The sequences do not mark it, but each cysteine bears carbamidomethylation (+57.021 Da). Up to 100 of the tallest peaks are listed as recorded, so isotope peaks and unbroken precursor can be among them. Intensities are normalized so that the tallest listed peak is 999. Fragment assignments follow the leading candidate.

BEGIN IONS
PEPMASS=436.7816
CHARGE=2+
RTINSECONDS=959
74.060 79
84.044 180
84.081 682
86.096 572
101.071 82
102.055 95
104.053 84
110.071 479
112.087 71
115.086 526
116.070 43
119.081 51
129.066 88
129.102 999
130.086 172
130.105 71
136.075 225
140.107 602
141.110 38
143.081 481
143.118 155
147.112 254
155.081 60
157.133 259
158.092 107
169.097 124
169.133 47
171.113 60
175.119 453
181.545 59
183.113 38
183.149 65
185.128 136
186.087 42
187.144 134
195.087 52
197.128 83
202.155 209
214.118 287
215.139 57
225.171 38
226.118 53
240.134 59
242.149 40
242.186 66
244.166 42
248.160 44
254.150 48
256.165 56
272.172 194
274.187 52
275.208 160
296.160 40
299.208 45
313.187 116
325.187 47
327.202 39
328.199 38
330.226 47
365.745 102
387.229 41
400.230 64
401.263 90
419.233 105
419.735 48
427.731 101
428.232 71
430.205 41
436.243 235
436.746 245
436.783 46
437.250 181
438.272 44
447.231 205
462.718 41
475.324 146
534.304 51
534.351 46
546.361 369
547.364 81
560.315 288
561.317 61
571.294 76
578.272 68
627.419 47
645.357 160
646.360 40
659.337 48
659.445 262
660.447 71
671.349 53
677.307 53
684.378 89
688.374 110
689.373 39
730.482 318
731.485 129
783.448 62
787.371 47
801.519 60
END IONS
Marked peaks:
- y1 +K, 147.112
- y2 +K, 275.208
- y4 +SL, 475.324
- y5 +A, 546.361
- y6 +L, 659.445
- y6++, 330.226
- y7 +A, 730.482
- y7++, 365.745
- y8 +A, 801.519
- y8++, 401.263
- b2 +AA, 143.081
- b3 +A, 214.118
- b4 +L, 327.202
- y1-H2O, 129.102
- y1-NH3, 130.086
- a2, 115.086
- a4, 299.208
- p++, 436.783
- int AAL, 256.165
- imm(K-NH3), 84.081
- imm(L/I), 86.096
- y1-H2O iso1, 130.105
- y5 iso1, 547.364
- y6 iso1, 660.447
- y7 iso1, 731.485
Likeliest peptide: AAALASLKK
Assignment confidence: 99%
Runners-up: none found
PTMs: none
Error: -0.5 ppm
Matched intensity: 43%
Bond coverage: 7 of 8
Stretches of unproven order: S6-L7

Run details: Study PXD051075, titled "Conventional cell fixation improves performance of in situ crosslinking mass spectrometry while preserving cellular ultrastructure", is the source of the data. Species in the dataset: Escherichia coli and Homo sapiens. Live, formaldehyde-fixed or fixed+permeabilized A549 cells labeled with 1 mM NHS ester for 30 min, Tris-quenched, formaldehyde reversed by boiling, SP3 cleanup, trypsin digest, C18 ZipTip; nanoLC C18 50 cm, Orbitrap Eclipse DDA stepped HCD. Sample details: strain: A549; material: cells; treatment: 4% formaldehyde fixation; dose: 1 mM labeling reagent; time: 30 min labeling; medium: Ham's F-12K with 10% FBS. The enzyme used for digestion was trypsin. Acquisition: HCD on Orbitrap Eclipse.